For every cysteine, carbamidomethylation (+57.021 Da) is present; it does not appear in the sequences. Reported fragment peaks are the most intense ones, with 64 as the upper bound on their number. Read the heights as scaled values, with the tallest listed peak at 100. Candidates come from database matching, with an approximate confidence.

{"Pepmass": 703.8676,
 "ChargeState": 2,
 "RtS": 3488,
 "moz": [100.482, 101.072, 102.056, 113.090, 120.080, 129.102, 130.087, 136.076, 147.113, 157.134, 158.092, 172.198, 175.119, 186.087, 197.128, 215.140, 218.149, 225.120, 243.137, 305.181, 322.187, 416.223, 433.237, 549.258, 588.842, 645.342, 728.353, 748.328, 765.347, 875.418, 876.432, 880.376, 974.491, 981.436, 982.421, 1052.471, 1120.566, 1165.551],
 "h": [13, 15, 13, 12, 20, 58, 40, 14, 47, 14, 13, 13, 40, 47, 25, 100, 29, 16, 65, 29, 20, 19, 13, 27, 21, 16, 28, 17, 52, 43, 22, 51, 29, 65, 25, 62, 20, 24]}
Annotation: 129.102 [y1-H2O+] | 147.113 [y1+] | 875.418 [b7+] | 130.087 [y1-NH3+] | 218.149 [y2+] | 974.491 [b8+] | 305.181 [y3+] | 728.353 [b6+] | 588.842 [y10++] | 120.080 [imm. F] | 433.237 [y4+]
Top hit: DDDRLIFVQSAK (99%)
Theoretical neutral mass: 1405.7201 Da; Intensity explained: 30%; Cleavages seen: 7 of 11; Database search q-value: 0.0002; Order not shown by the fragments: D3-I6

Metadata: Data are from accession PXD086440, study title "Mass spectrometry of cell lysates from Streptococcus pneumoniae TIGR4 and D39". Species listed for the study: Streptococcus pneumoniae TIGR4 and Streptococcus pneumoniae D39. Conditions of this sample: strain: TIGR4; genotype: wild type; material: cell lysate; extract: size-exclusion fractions 4-5, >10 kDa, SDS-PAGE band. Peptides were generated by digestion with trypsin. Instrument: Q Exactive HF.